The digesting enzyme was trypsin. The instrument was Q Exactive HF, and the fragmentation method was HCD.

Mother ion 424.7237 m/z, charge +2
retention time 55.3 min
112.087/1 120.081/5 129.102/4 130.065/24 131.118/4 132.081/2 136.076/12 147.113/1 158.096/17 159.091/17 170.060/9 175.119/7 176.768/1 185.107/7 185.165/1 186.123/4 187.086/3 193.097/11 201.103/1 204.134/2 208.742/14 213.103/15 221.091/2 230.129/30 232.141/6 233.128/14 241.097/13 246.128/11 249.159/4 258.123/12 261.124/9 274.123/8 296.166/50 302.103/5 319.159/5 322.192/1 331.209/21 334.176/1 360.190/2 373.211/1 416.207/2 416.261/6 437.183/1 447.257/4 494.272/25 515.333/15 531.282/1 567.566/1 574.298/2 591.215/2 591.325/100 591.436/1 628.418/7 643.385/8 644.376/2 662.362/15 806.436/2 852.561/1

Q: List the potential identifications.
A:
1) WAPYVGR [firm]

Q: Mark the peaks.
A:
- imm R-NH3, 112.087
- imm Y, 136.076
- imm W, 159.091
- y1+, 175.119
- a2+, 230.129
- y2+, 232.141
- internal PY-CO, 233.128
- b2+, 258.123
- internal PY, 261.124
- y5++, 296.166
- y3+, 331.209
- internal PYV, 360.190
- parent-NH3++, 416.207
- y4+, 494.272
- y5-NH3+, 574.298
- y5+, 591.325
- y6+, 662.362

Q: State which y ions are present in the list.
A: y1, y2, y3, y4, y5 and y6.

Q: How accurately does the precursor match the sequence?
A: A theoretical m/z of 424.7243 puts the error at -1.4 ppm.